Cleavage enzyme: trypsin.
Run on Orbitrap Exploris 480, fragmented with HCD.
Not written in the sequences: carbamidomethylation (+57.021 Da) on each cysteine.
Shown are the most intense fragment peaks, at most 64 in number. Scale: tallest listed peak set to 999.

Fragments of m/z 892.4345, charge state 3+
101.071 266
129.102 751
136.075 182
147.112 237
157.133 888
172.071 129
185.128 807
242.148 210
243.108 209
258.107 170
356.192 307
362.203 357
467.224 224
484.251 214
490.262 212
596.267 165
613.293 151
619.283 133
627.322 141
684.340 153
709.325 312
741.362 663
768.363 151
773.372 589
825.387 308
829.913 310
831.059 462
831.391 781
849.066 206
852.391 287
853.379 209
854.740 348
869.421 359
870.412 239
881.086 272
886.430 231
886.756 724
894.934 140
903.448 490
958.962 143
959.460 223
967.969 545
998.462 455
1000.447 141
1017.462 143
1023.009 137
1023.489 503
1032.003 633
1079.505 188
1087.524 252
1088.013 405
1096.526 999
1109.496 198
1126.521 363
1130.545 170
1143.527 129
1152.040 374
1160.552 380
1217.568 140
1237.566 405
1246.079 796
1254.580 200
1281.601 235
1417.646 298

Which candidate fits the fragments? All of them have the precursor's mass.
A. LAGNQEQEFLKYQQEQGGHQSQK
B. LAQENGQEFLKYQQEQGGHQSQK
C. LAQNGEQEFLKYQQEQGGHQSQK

A
Matched b and y ions per candidate: 28 for A, 24 for B and 26 for C.

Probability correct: 99%
Assigned peaks: [(147.112, "y1"), (362.203, "y3"), (490.262, "y4"), (627.322, "y5"), (684.340, "y6"), (869.421, "y8"), (998.462, "y9"), (1126.521, "y10"), (1254.580, "y11"), (1417.646, "y12"), (709.325, "y12^2+"), (773.372, "y13^2+"), (829.913, "y14^2+"), (903.448, "y15^2+"), (1032.003, "y17^2+"), (1096.526, "y18^2+"), (1160.552, "y19^2+"), (1217.568, "y20^2+"), (1246.079, "y21^2+"), (831.059, "y21^3+"), (1281.601, "y22^2+"), (854.740, "y22^3+"), (185.128, "b2"), (242.148, "b3"), (356.192, "b4"), (484.251, "b5"), (613.293, "b6"), (1017.462, "b9"), (1130.545, "b10"), (967.969, "b16^2+"), (129.102, "y1-H2O"), (1109.496, "y10-NH3"), (619.283, "y11-NH3^2+"), (1023.489, "y17-NH3^2+"), (1087.524, "y18-H2O^2+"), (1088.013, "y18-NH3^2+"), (1152.040, "y19-NH3^2+"), (467.224, "b5-NH3"), (596.267, "b6-NH3"), (852.391, "b8-H2O"), (894.934, "b15-H2O^2+"), (958.962, "b16-H2O^2+"), (959.460, "b16-NH3^2+"), (157.133, "a2"), (886.430, "parent-H2O^3+"), (886.756, "parent-NH3^3+"), (172.071, "internal GN"), (243.108, "internal NQ"), (258.107, "internal QE"), (101.071, "Imm-Q"), (136.075, "Imm-Y"), (831.391, "y21^3+ 13C")]